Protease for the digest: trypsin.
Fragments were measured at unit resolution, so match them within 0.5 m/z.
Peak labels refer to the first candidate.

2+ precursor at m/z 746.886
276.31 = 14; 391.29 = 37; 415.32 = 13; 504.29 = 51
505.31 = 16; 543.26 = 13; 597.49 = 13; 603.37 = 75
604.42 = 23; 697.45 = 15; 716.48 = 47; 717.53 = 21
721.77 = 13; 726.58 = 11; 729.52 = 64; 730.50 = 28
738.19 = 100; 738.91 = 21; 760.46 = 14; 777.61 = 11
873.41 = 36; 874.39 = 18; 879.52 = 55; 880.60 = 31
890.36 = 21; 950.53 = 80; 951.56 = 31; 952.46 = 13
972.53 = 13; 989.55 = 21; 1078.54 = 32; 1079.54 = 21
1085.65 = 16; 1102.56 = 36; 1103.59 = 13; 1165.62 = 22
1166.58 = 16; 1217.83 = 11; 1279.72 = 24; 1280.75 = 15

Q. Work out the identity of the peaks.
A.
276.31,y2
391.29,y3
415.32,b4
504.29,y4
505.31,y4 M+1
543.26,b5
603.37,y5
604.42,y5 M+1
697.45,y12 2+
716.48,y6
717.53,y6 M+1
738.19,precursor-H2O 2+
873.41,b8-NH3
874.39,b8-NH3 M+1
879.52,y7
880.60,y7 M+1
890.36,b8
950.53,y8
951.56,y8 M+1
972.53,b9-NH3
989.55,b9
1078.54,y9
1079.54,y9 M+1
1085.65,b10-NH3
1102.56,b10
1103.59,b10 M+1
1165.62,y10
1166.58,y10 M+1
1279.72,y11
1280.75,y11 M+1

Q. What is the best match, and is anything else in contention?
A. VNNSQAYIVIDEK [99%]

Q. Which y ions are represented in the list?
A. y2, y3, y4, y5, y6, y7, y8, y9, y10, y11 and y12.

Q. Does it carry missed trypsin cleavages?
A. Missed sites: 0.

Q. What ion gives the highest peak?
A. You are looking at precursor-H2O 2+ at m/z 738.19, which corresponds to the whole peptide after loss of water.